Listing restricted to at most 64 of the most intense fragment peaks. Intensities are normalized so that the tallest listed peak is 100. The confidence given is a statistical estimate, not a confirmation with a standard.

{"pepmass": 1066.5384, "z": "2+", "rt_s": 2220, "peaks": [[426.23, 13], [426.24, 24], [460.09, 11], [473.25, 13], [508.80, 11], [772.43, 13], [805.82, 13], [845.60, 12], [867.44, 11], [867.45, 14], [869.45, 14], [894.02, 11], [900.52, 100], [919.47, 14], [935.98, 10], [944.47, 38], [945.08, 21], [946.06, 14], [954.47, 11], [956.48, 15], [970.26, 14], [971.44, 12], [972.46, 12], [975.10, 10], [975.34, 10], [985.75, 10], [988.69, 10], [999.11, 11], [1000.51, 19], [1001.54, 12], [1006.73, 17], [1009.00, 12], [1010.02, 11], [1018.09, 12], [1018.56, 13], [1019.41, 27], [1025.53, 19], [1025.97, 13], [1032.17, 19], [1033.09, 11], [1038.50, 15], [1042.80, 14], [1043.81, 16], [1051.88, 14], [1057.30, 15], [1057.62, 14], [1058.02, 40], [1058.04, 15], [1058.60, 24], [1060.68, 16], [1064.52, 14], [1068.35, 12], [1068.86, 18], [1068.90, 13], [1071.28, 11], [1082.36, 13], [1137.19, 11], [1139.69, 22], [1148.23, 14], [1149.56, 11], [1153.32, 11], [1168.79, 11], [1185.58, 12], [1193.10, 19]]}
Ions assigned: 900.52 -> y9, 426.24 -> b4, 867.44 -> b8, 954.47 -> b9 +S, 1000.51 -> b19++, 1058.02 -> precursor-NH3++
Rank 1: PSLQPWSASYDPGSAKTILN (90%)
Modifications: none
Precursor error: +1.7 ppm
Backbone bonds with an ion: 5 of 19
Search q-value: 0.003
From protein: Carbonic anhydrase 3 (Ca3, P16015)
Protein positions: 42-61
Organism: Mus musculus
Observed mass: 2131.062 Da
Order not fixed by the main ion series: P1-Q4, P5-A8, Y10-D11, P12-L19

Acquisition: Biological source: Mus musculus. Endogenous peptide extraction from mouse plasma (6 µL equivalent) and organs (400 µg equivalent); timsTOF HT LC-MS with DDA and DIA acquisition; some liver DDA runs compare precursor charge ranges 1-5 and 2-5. The sample: material: liver; extract: endogenous peptide extract. Note that the peptides were measured with no protease digestion. Data were collected on timsTOF HT.